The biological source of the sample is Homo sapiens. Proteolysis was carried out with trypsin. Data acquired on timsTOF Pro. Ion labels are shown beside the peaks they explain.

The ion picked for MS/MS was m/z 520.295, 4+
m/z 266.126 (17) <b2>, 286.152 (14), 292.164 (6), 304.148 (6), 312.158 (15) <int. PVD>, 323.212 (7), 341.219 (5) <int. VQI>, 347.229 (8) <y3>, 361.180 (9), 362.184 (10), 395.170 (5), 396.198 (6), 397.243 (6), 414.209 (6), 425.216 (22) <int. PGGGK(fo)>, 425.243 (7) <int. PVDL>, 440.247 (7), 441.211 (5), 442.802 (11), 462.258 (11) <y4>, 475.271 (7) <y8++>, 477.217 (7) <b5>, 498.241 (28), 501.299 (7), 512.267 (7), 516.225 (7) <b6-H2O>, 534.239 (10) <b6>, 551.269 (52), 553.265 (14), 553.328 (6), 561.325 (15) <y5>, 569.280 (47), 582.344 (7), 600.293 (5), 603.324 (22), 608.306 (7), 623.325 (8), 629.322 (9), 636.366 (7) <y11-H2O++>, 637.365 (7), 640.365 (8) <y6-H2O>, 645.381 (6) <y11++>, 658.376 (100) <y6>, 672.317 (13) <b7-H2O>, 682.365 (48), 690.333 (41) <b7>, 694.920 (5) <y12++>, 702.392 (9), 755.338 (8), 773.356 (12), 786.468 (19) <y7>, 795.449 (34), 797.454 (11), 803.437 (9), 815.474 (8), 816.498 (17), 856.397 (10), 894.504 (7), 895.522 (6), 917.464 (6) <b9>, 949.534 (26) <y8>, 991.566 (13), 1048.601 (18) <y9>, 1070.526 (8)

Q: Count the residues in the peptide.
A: Residues: 19.

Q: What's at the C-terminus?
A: K (lysine).

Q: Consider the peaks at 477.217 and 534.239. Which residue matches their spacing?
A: Gap of 57.022 observed, consistent with residue mass 57.021 for glycine (G).

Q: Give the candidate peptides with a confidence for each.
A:
1) HQPGGGK(fo)VQIVYKPVDLSK | fairly high, 90%

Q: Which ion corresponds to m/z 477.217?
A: Assignment for m/z 477.217: b5, i.e. the first 5 residues (HQPGG), charge 1+.